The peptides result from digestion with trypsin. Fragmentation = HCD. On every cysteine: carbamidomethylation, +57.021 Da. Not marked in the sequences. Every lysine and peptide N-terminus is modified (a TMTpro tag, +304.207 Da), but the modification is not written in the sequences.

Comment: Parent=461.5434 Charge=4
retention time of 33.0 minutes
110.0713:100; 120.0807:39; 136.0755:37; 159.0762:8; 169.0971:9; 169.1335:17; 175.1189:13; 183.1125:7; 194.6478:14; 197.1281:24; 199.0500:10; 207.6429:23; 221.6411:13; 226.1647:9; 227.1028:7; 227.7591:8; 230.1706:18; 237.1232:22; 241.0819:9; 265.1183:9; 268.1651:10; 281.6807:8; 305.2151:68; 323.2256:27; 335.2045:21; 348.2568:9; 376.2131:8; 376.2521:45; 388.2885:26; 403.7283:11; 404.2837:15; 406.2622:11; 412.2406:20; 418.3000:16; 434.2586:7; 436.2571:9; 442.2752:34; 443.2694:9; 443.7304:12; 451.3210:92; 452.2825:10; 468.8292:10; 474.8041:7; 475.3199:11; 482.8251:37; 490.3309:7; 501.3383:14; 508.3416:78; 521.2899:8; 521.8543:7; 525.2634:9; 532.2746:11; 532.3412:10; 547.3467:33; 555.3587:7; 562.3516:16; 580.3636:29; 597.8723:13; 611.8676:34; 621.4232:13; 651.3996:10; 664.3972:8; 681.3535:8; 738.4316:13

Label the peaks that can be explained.
y1 at 451.3210 | y1++ at 226.1647 | y2 at 508.3416 | y3 at 621.4232 | b1 at 376.2521 | b2 at 475.3199 | b3 at 532.3412 | b4++ at 482.8251 | b5++ at 547.3467 | b6++ at 611.8676 | y2-H2O at 490.3309 | a1 at 348.2568 | whole tag at 305.2151

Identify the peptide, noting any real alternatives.
1. AVGKEELGK, probability 99%